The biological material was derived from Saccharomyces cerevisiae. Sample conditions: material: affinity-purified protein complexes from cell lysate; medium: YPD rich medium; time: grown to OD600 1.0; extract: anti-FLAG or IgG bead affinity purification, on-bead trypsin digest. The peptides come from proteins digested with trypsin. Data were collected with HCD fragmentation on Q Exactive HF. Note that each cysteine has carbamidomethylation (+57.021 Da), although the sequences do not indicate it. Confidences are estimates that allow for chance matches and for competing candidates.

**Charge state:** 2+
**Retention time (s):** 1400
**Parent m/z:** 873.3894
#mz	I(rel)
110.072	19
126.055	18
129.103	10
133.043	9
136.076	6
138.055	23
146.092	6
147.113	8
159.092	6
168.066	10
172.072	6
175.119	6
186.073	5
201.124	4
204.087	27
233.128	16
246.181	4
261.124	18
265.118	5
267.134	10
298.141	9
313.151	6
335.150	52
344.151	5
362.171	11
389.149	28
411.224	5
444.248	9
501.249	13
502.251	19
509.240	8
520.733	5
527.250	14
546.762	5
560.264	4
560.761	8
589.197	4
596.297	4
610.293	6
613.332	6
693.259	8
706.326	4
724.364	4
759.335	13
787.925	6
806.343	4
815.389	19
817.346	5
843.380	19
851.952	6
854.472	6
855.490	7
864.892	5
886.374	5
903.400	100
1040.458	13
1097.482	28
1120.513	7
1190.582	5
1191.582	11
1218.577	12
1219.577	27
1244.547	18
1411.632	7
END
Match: IDCLFGHPINEDCR, probability 99%
Monoisotopic mass: 1744.7661 Da
Matched intensity: 46%
Protein match: Nuclear polyadenylated RNA-binding protein NAB2 (NAB2, P32505)
Location: 446-459
Protein's organism: Saccharomyces cerevisiae
Observed mass: 1744.764 Da
Peak assignments: 175.12 y1 | 335.15 y2 | 693.26 y5 | 806.34 y6 | 903.40 y7 | 1040.46 y8 | 520.73 y8(2+) | 1097.48 y9 | 1244.55 y10 | 759.34 y12(2+) | 389.15 b3 | 706.33 b6 | 843.38 b7 | 1411.63 b12 | 886.37 y7-17 | 201.12 a2 | 815.39 a7 | 110.07 imm H | 133.04 imm C(cam)